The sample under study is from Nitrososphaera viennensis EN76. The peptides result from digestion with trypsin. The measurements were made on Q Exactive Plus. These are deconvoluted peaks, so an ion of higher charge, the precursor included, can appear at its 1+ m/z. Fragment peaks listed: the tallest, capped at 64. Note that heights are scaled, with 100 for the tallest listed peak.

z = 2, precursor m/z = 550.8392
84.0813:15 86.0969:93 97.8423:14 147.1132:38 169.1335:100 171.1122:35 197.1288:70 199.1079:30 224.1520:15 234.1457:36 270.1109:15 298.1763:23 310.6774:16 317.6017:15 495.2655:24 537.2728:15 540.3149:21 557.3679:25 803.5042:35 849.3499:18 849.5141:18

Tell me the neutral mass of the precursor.
Evaluating 2 × (m/z − 1.00728) gives 1099.664 Da.

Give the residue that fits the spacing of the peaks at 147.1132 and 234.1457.
The gap is 87.0325, which matches serine (S), residue mass 87.0320.

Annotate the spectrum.
147.1132 is y1 +K; 234.1457 is y2 +S; 557.3679 is y5 +PLL; 803.5042 is y7 +VF; 199.1079 is b2 +TP; 298.1763 is b3 +V; 171.1122 is a2; 169.1335 is PV-28 internal; 197.1288 is PV internal; 84.0813 is imm K-17; 86.0969 is imm L/I

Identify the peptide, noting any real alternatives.
TPVVFPLLSK [almost certain, 99%]